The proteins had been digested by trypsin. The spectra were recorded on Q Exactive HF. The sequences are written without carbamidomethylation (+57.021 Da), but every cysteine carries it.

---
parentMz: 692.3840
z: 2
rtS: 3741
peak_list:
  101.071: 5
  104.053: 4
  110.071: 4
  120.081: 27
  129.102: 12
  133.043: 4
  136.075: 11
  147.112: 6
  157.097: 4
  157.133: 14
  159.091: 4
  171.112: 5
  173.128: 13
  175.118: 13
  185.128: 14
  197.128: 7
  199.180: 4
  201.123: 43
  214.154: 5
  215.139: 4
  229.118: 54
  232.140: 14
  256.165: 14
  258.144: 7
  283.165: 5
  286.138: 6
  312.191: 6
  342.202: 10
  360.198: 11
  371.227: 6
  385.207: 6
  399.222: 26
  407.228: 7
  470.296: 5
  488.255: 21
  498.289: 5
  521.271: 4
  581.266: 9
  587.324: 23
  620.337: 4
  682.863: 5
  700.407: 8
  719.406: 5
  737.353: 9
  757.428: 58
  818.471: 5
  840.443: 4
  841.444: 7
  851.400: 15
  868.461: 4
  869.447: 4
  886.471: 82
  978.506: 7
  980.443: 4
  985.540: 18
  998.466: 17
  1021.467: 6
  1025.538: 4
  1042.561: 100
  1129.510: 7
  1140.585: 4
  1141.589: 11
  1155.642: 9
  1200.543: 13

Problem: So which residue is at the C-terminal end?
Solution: Arginine (R)

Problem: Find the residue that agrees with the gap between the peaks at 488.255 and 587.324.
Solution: The distance between the peaks is 99.069, which fits the residue mass of valine (V), 99.068.

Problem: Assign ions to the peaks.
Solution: 175.118 (y(1)+), 232.140 (y(2)+), 360.198 (y(3)+), 488.255 (y(4)+), 587.324 (y(5)+), 700.407 (y(6)+), 757.428 (y(7)+), 886.471 (y(8)+), 985.540 (y(9)+), 1042.561 (y(10)+), 1155.642 (y(11)+), 229.118 (b(2)+), 342.202 (b(3)+), 399.222 (b(4)+), 498.289 (b(5)+), 868.461 (y(8)-H2O+), 869.447 (y(8)-NH3+), 1025.538 (y(10)-NH3+), 201.123 (a(2)+), 371.227 (a(4)+), 470.296 (a(5)+), 129.102 (internal GV-CO), 157.097 (internal GV), 171.112 (internal IG), 286.138 (internal GVE), 101.071 (imm Q)

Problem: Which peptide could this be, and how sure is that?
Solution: DLIGVEGLVQQGR - 99%

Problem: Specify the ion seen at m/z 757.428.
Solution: Ion: y(7)+. m/z: 757.428. Corresponds to the last 7 residues (GLVQQGR), charge 1+.

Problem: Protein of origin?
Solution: FERM, ARHGEF and pleckstrin domain-containing protein 1-like (LOC116291639, A0A6P8HFU6, Actinia tenebrosa), residues 896 to 908.

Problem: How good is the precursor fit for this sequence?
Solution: The mass error is +1.2 ppm, as the calculated m/z is 692.3832.

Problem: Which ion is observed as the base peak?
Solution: What appears at m/z 1042.561 is y(10)+, namely the last 10 residues (GVEGLVQQGR), charge 1+.